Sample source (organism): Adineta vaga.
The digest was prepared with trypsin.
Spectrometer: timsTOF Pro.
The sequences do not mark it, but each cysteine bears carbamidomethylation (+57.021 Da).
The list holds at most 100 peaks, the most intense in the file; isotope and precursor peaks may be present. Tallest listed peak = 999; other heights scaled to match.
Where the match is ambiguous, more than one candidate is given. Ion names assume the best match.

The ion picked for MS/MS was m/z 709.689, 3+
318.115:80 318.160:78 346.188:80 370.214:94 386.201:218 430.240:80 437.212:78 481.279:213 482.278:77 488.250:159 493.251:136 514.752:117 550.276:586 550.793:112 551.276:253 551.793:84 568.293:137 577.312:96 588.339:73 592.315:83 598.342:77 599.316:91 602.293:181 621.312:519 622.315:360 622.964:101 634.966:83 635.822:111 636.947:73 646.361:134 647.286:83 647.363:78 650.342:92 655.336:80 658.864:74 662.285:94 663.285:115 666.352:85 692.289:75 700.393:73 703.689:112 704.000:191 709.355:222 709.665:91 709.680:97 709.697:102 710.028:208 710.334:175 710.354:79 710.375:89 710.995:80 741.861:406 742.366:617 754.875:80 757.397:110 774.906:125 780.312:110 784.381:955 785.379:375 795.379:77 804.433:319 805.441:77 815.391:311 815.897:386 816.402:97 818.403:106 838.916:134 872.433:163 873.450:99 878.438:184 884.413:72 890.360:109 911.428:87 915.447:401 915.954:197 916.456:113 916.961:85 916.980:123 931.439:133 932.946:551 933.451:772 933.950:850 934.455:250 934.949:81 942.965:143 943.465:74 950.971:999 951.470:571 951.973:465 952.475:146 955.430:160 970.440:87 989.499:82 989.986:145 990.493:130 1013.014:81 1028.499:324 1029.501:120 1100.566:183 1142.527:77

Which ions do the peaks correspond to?
346.188 -> y_3 | 386.201 -> b_4 | 481.279 -> b_5-18 | 482.278 -> b_5-18 isotope | 493.251 -> y_4 | 514.752 -> y_9^2+ | 550.276 -> y_5 | 551.276 -> y_5 isotope | 621.312 -> y_6 | 622.315 -> y_6 isotope | 635.822 -> y_11^2+ | 646.361 -> b_6 | 647.363 -> b_6 isotope | 703.689 -> p-18^3+ | 709.697 -> p^3+ | 710.028 -> p^3+ isotope | 784.381 -> y_7 | 785.379 -> y_7 isotope | 931.439 -> y_8 | 1028.499 -> y_9 | 1029.501 -> y_9 isotope | 1142.527 -> y_10

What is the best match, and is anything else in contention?
NIASLFPNKNPFYAGFGNR (confidence 90%)

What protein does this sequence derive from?
Phosphatidate phosphatase (XAT740_LOCUS3206, A0A813TAS2, Adineta ricciae), residues 869 to 887; number of other genes with the same peptide: 2.

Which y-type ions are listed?
y3, y4, y5, y6, y7, y8, y9, y10 and y11.

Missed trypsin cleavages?
missed=1; after K9.

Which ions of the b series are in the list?
b4 and b6.